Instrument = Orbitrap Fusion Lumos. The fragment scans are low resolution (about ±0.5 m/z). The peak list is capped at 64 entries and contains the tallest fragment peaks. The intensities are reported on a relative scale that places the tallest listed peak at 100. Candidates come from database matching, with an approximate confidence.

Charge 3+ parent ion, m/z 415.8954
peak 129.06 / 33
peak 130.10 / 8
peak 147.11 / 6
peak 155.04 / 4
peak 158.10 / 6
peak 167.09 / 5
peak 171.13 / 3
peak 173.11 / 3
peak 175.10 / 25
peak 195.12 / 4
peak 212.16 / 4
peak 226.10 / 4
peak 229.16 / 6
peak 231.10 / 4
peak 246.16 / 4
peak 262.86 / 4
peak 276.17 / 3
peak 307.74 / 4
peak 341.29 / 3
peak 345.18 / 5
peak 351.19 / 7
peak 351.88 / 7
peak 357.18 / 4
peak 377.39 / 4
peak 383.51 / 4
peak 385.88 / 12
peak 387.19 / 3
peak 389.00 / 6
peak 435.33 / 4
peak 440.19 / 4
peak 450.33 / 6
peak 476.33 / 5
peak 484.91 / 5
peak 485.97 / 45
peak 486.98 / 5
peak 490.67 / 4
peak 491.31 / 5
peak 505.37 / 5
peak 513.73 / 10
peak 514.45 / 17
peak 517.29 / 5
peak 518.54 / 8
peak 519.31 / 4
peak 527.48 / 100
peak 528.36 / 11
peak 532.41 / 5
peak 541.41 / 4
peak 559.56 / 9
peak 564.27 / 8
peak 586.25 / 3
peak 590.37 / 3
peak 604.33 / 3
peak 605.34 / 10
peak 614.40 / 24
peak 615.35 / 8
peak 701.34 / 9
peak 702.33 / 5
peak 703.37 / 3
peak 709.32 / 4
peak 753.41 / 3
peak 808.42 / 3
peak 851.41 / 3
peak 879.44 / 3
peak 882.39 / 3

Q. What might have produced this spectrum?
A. KM[Oxidation]AERPTAVAR
Estimated confidence: 99%

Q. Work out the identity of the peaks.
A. 175.10 (y1) | 246.16 (y2) | 276.17 (b2) | 345.18 (y3) | 385.88 (y7^2+) | 450.33 (y8^2+) | 476.33 (b4) | 485.97 (y9^2+) | 517.29 (y5) | 527.48 (b10-H2O^2+) | 559.56 (y10^2+) | 614.40 (y6) | 615.35 (y6 isotope)

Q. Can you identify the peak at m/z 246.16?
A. The annotation at m/z 246.16 is y2, which stands for the last 2 residues (AR), charge 1+.